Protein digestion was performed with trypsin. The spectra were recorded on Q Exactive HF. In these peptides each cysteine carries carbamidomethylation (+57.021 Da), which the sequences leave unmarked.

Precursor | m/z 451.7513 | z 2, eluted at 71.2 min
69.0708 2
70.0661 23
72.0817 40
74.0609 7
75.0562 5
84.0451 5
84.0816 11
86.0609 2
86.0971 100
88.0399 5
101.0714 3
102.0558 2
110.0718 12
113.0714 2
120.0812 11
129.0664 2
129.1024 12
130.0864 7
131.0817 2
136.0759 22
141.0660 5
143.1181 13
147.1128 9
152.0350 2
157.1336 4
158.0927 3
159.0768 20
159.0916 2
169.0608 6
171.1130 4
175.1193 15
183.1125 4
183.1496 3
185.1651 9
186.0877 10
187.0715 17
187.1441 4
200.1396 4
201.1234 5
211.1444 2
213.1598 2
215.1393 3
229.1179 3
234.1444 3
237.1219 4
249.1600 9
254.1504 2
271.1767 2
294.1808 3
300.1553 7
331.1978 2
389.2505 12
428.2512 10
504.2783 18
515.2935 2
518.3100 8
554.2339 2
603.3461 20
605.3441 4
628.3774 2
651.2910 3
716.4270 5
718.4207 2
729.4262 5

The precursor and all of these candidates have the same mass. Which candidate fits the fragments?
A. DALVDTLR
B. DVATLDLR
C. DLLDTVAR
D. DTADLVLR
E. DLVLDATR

Answer: A
Ion matches (b and y): 7 for A, 1 for B, 2 for C, 1 for D and 2 for E.

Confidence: almost certain
Peaks accounted for:
  72.0817 imm(V)
  74.0609 imm(T)
  86.0971 imm(L/I)
  88.0399 a1
  158.0927 y1-17
  159.0768 a2
  169.0608 b2-18
  175.1193 y1
  185.1651 int(LV-28)
  187.0715 b2
  187.1441 int(TL-28)
  213.1598 int(LV)
  215.1393 int(TL)
  271.1767 y2-17
  300.1553 b3
  389.2505 y3
  504.2783 y4
  603.3461 y5
  716.4270 y6